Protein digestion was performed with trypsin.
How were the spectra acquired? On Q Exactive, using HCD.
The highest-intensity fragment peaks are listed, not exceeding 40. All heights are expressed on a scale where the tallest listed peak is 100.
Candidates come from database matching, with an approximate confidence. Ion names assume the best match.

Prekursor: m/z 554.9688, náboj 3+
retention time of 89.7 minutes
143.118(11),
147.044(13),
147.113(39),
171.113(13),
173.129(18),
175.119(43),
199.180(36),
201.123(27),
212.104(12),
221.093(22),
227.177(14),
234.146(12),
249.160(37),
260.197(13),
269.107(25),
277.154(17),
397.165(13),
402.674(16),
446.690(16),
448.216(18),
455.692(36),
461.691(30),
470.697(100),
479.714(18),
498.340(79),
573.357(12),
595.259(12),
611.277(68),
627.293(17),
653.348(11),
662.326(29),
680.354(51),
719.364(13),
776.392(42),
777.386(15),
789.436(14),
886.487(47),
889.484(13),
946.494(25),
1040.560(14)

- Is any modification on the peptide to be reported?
  No modification to report.

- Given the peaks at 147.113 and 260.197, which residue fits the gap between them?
  Difference 113.084, in line with leucine or isoleucine (L/I) (residue mass 113.084).

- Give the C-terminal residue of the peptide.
  K, lysine.

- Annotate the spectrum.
  147.113 = y1, 199.180 = a2, 227.177 = b2, 260.197 = y2, 397.165 = int. MHQ, 573.357 = y5, 653.348 = y12++, 680.354 = b6, 789.436 = y7, 886.487 = y8, 1040.560 = y10

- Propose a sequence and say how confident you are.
  LLMHQGPPDTAELIK, 99%

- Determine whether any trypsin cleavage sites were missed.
  The peptide contains none.